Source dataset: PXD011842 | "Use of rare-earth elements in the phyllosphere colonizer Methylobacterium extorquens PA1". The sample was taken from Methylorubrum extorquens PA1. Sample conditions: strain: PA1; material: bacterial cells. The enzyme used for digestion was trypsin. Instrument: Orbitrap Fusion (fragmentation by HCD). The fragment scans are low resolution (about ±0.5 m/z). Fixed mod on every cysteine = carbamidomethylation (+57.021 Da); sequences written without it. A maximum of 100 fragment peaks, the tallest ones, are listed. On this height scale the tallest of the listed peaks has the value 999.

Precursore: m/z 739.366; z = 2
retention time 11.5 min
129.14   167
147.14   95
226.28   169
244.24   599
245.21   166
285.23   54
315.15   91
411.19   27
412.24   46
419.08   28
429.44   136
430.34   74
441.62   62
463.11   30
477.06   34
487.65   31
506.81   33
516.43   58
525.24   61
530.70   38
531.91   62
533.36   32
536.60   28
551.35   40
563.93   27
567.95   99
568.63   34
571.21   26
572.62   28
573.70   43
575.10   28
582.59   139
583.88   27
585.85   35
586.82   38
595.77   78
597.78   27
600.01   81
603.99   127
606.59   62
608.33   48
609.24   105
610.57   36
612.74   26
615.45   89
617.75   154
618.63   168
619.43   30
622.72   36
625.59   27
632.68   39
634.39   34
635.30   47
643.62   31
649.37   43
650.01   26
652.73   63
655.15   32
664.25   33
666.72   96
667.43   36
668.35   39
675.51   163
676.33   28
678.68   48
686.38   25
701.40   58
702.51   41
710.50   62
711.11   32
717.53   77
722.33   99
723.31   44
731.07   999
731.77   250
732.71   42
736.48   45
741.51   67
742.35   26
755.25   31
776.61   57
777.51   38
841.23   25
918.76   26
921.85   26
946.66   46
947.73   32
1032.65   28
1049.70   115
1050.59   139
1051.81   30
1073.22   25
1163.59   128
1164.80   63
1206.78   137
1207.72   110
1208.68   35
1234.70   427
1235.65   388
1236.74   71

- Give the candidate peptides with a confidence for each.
  RKSCPFSGENAPK
Chance of being right: 0.99
Not ruled out: none

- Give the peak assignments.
  129.14 is a1 or y1-H2O; 147.14 is y1; 226.28 is y2-H2O; 244.24 is y2; 285.23 is b2; 315.15 is y3; 412.24 is y4-NH3; 429.44 is y4; 582.59 is b10++; 615.45 is y6; 617.75 is b11++; 666.72 is b12++; 946.66 is y9; 947.73 is y9 M+1; 1049.70 is b9; 1163.59 is b10; 1234.70 is b11; 1235.65 is b11 M+1

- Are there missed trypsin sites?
  After R1 and K2; 2 in total.

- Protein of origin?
  Small ribosomal subunit protein bS18 (rpsR, A9W8G3), residues 19 to 31.